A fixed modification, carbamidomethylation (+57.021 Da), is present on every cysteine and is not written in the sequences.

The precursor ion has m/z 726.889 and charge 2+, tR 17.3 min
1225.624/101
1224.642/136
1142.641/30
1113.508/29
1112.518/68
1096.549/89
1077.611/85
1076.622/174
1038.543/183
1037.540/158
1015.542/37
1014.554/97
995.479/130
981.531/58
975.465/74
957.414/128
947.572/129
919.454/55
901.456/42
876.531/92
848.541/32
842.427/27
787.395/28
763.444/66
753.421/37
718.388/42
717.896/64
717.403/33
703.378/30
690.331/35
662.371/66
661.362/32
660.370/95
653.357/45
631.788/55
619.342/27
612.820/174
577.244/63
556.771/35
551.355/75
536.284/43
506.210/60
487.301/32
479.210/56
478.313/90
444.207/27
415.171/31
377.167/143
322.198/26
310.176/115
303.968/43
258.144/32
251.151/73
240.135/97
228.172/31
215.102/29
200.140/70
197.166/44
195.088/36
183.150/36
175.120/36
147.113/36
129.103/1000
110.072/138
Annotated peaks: 377.167 y_3 +KDD, 506.210 y_4 +E, 577.244 y_5 +A, 690.331 y_6 +I, 975.465 y_9 +GEV, 1112.518 y_10 +H, 556.771 y_10++, 1225.624 y_11 +L, 228.172 b_2 +KV, 478.313 b_4 +LH, 763.444 b_7 +GEV, 876.531 b_8 +I, 947.572 b_9 +A, 1076.622 b_10 +E, 660.370 b_12++ +KD, 848.541 a_8, 717.896 precursor-H2O++, 718.388 precursor-NH3++, 444.207 int AEKD, 110.072 immonium H
Best match: KVLHGEVIAEKDD - 0.99
Mods: none
Theoretical neutral mass: 1451.7620 Da
Matched intensity: 30%
Bonds covered: 8 of 12
Taxon: Mus musculus
Neutral mass: 1451.763 Da

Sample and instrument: Sample organism: Mus musculus. The proteins had been digested by trypsin. Tandem mass spectra were obtained on Q Exactive HF by means of HCD fragmentation.